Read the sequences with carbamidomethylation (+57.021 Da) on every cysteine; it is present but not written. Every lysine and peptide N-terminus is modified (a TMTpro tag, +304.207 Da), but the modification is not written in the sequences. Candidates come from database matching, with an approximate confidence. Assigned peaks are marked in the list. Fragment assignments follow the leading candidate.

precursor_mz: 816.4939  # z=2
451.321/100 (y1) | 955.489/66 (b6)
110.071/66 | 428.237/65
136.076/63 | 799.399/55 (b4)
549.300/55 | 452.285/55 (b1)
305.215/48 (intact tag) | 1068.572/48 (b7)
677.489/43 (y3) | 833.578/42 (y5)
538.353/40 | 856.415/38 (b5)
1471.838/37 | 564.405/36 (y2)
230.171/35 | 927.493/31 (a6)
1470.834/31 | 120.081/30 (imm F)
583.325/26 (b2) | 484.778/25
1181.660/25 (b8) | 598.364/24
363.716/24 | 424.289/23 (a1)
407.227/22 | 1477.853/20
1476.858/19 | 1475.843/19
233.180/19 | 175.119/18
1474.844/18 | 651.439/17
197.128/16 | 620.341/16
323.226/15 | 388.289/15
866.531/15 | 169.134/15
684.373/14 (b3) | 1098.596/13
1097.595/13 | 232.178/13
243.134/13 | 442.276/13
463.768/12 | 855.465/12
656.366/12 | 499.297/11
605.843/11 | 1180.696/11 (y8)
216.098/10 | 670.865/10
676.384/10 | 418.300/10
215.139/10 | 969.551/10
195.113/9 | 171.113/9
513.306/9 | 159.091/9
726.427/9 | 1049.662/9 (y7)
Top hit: FMTDGVLLK
Certainty: fairly high, 90%
Modified residues: only the fixed ones; Molecular formula: C63[13C]14H128N12[15N]4O19S; Monoisotopic mass: 1630.9613 Da; Share of listed intensity explained: 43%; Neutral mass: 1630.973 Da

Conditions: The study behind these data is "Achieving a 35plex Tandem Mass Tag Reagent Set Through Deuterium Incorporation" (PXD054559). Origin (species): Homo sapiens. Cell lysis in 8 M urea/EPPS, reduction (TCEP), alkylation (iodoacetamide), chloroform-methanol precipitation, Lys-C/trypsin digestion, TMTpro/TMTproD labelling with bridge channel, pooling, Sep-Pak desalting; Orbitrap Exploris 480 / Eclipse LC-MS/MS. The sample: material: cells. Enzymatic digestion was performed using trypsin. Fragmentation mode: HCD.